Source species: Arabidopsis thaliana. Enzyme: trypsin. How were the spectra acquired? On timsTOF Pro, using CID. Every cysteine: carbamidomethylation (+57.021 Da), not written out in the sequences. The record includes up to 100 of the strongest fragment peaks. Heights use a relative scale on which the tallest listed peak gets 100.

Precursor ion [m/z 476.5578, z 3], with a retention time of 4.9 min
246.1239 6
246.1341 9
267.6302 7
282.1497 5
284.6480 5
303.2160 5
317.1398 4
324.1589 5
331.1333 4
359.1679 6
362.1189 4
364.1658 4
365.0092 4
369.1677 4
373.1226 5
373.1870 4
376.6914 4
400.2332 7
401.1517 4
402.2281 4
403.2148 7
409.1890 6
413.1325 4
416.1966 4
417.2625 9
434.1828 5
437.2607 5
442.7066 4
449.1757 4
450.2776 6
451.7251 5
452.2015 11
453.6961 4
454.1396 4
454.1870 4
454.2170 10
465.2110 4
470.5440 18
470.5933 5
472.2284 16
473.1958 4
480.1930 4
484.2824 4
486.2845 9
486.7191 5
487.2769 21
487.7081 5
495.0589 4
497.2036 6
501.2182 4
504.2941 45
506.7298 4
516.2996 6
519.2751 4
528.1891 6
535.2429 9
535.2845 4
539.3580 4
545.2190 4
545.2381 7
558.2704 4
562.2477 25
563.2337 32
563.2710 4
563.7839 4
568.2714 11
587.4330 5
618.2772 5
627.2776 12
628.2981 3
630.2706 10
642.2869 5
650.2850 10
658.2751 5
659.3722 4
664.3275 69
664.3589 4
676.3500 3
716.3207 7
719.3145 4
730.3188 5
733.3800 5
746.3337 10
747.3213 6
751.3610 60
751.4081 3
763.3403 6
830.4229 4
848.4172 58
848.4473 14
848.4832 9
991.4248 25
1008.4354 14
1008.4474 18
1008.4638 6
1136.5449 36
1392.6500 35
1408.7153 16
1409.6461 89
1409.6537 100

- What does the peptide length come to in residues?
  Residues: 11.

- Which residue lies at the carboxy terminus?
  R, arginine.

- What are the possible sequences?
  1) QYKCPSCSNKR: near certain

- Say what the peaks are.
  303.2160 (y2), 417.2625 (y3), 504.2941 (y4), 664.3275 (y5), 751.3610 (y6), 848.4172 (y7), 1008.4474 (y8), 1136.5449 (y9), 563.2337 (b9^2), 627.2776 (b10^2), 400.2332 (y3-NH3), 486.2845 (y4-H2O), 416.1966 (y7-NH3^2), 991.4248 (y8-NH3), 562.2477 (b4-H2O), 746.3337 (b6-H2O), 747.3213 (b6-NH3), 497.2036 (b8-H2O^2), 618.2772 (b10-H2O^2), 362.1189 (int(CSN)), 452.2015 (int(YKC))

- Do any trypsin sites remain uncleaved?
  Yes; the enzyme missed 2, after K3 and K10.